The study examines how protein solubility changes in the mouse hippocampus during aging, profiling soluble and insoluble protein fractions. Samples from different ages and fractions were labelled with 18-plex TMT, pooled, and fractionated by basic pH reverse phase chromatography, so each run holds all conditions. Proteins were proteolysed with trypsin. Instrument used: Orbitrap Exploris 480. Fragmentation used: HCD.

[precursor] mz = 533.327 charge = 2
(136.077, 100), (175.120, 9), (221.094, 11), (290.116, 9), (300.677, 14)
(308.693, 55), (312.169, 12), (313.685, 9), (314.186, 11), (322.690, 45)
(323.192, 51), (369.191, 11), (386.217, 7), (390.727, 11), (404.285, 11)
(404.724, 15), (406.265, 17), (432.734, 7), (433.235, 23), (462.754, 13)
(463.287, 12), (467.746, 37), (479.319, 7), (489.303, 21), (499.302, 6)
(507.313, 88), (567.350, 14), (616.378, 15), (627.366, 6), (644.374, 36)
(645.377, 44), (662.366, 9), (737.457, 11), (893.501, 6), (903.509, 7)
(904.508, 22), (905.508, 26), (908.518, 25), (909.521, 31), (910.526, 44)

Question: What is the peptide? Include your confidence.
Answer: [TMTpro]-VYLGPGR
Est. probability: 99%

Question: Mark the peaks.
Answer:
Y immonium	136.077
y1	175.120
y3-NH3	312.169
y4-NH3	369.191
y4	386.217
b1	404.285
y5	499.302
b2	567.350
y6	662.366
b4	737.457

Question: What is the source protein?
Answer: Plexin-B1 (Plxnb1, Q8CJH3), residues 431 to 437.